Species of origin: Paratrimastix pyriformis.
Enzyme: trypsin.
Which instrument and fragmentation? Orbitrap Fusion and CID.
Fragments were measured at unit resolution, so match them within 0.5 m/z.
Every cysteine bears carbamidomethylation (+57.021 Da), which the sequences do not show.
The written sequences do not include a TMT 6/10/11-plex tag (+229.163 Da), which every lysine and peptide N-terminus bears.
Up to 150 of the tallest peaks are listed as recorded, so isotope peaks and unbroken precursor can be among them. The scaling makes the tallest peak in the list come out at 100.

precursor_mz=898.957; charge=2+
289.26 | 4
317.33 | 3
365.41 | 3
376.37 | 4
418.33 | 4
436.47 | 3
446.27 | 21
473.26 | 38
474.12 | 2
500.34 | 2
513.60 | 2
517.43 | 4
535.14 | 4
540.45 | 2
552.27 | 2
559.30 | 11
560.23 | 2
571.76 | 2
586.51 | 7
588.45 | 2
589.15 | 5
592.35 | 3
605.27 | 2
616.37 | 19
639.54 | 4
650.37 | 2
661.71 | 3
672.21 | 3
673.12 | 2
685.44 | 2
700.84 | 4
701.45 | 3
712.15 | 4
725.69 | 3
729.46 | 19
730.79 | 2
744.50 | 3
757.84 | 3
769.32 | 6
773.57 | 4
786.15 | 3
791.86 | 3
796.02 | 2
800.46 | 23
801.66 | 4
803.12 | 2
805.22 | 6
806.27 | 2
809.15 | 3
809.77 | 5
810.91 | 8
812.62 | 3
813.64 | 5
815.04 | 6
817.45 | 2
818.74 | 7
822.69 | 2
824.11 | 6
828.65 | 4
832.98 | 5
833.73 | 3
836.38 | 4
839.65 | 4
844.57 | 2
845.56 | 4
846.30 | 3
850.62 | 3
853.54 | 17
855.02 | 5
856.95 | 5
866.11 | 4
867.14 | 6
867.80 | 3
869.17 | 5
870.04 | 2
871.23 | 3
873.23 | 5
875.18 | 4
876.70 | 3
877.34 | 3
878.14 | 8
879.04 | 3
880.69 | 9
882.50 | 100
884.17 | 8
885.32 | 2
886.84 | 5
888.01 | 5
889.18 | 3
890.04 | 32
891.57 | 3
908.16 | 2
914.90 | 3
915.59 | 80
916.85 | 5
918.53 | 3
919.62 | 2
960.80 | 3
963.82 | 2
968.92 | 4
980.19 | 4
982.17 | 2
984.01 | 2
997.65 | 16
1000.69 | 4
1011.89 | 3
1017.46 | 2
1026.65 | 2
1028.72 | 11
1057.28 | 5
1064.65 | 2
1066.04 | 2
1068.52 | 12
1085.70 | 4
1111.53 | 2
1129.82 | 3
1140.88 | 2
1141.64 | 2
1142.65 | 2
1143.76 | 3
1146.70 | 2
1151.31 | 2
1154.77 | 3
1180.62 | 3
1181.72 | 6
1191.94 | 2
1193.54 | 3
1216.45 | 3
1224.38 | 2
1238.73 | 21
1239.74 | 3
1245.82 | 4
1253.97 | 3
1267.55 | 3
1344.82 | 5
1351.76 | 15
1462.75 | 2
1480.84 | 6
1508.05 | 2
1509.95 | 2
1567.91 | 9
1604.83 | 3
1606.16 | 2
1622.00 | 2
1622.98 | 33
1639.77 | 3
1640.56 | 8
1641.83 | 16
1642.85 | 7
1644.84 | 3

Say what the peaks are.
552.27: y4
769.32: y6
882.50: y7
997.65: y8
1068.52: y9
1181.72: y10
1238.73: y11
1351.76: y12
1480.84: y13
317.33: b1
446.27: b2
559.30: b3
616.37: b4
729.46: b5
800.46: b6
915.59: b7
1028.72: b8
1085.70: b9
1245.82: b10
1344.82: b11
1622.98: b13
1462.75: y13-H2O
1604.83: b13-H2O
289.26: a1
418.33: a2
588.45: a4
890.04: prec-H2O^2
560.23: b3 iso1
801.66: b6 iso1
1239.74: y11 iso1

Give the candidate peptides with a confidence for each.
1. SELGLADLGCVYDR: 99%

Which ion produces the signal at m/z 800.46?
The ion b6 gives the peak at m/z 800.46; it corresponds to the first 6 residues (SELGLA), charge 1+.